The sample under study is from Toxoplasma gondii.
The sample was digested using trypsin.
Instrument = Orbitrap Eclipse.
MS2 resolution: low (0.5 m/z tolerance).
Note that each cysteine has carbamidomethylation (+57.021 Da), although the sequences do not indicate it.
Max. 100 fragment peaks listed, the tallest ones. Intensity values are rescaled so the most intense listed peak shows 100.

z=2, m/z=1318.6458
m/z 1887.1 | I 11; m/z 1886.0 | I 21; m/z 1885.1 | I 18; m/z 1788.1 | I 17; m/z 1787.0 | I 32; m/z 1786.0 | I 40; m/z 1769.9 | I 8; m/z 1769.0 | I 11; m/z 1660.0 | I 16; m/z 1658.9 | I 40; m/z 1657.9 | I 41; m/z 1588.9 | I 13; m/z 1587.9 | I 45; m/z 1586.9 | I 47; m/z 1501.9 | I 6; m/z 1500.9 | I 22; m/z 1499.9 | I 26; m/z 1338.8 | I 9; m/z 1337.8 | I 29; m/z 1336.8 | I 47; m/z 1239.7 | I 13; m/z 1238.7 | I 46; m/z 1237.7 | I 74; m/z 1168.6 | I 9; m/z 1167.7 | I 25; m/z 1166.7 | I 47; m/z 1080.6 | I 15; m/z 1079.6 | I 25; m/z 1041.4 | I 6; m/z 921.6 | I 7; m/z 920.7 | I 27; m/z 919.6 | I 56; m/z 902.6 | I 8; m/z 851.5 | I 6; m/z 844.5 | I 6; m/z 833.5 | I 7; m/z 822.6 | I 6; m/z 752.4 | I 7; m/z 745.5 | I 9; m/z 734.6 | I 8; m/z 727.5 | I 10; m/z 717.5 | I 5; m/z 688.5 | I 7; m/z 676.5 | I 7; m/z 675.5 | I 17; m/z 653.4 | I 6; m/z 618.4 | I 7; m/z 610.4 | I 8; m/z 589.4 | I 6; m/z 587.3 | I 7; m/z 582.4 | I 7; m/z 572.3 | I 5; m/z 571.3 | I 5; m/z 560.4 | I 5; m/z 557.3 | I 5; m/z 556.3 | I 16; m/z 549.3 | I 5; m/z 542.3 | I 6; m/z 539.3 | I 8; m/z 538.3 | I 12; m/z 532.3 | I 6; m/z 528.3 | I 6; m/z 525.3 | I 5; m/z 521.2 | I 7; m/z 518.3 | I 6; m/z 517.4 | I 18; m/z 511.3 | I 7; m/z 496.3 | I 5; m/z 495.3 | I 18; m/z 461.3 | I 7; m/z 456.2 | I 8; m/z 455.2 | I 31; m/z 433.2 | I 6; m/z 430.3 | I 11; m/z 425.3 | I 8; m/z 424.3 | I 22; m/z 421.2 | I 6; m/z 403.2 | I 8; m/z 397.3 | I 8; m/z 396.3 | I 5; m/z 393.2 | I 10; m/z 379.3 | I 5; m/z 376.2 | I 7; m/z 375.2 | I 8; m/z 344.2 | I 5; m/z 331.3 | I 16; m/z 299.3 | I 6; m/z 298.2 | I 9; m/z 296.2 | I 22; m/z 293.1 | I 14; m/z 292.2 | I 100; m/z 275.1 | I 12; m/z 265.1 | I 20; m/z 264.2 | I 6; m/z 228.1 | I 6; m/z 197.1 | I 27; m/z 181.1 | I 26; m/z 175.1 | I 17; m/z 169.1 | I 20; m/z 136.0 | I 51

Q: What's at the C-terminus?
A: Arginine [R].

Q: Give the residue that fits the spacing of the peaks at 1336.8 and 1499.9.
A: The separation is 163.1, consistent with tyrosine (Y) at residue mass 163.1.

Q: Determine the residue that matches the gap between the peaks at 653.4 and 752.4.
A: Gap 99.0: valine (V), residue mass 99.1.

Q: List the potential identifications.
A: {"YQYTPVVQASYVASCPFGTSVGVR": 0.99}

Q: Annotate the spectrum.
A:
y(1): 175.1
y(3): 331.3
y(4): 430.3
y(5): 517.4
y(6): 618.4
y(7): 675.5
y(8): 822.6
y(9): 919.6
y(10): 1079.6
y(11): 1166.7
y(12): 1237.7
y(13): 1336.8
y(14): 1499.9
y(15): 1586.9
y(16): 1657.9
y(17): 1786.0
y(18): 1885.1
b(2): 292.2
b(3): 455.2
b(4): 556.3
b(5): 653.4
b(6): 752.4
b(7): 851.5
y(9)-NH3: 902.6
y(17)-NH3: 1769.0
b(2)-NH3: 275.1
b(4)-H2O: 538.3
b(6)-H2O: 734.6
b(7)-H2O: 833.5
a(2): 264.2
a(4): 528.3
b(3) 13C: 456.2
y(5) 13C: 518.3
b(4) 13C: 557.3
y(7) 13C: 676.5
y(9) 13C: 920.7
y(10) 13C: 1080.6
y(11) 13C: 1167.7
y(12) 13C: 1238.7
y(13) 13C: 1337.8
y(14) 13C: 1500.9
y(15) 13C: 1587.9
y(16) 13C: 1658.9
y(17)-NH3 13C: 1769.9
y(17) 13C: 1787.0
y(18) 13C: 1886.0

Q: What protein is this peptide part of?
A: Uncharacterized protein (TGME49_281650, S8F3L8), residues 527 to 550.